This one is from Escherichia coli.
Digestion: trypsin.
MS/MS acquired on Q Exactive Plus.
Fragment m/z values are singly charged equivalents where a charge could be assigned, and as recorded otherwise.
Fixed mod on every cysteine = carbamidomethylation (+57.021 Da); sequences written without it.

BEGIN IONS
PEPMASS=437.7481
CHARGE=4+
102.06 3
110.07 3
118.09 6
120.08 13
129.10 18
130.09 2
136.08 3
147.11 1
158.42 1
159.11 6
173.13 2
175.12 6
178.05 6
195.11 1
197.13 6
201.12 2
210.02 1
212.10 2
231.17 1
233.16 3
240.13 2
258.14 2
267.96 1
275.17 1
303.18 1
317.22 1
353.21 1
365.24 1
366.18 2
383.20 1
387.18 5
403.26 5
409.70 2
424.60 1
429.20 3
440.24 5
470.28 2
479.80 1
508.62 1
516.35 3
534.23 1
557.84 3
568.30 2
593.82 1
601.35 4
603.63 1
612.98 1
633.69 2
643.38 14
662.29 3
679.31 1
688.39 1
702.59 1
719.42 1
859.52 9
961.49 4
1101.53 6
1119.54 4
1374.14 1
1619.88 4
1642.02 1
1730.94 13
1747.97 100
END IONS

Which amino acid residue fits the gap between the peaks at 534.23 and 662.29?
For a gap of 128.06, the match is glutamine (Q), with residue mass 128.06.

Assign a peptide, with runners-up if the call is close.
1. [Gln->pyro-Glu]-QLDHGQKVTELLKQK 0.99

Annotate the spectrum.
E immonium 102.06 | H immonium 110.07 | y1-H2O 129.10 | y1-NH3 130.09 | y1 147.11 | a2 197.13 | y2-NH3 258.14 | y2 275.17 | b7-NH3++ 387.18 | y3 403.26 | y11+++ 424.60 | y12+++ 470.28 | y8++ 479.80 | y13+++ 508.62 | y4 516.35 | b5 534.23 | b6 662.29 | y7 859.52 | b10-H2O 1101.53 | b10 1119.54 | prec 1747.97

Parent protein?
ATP synthase subunit alpha (atpA, P0ABB2), residues 420 to 434.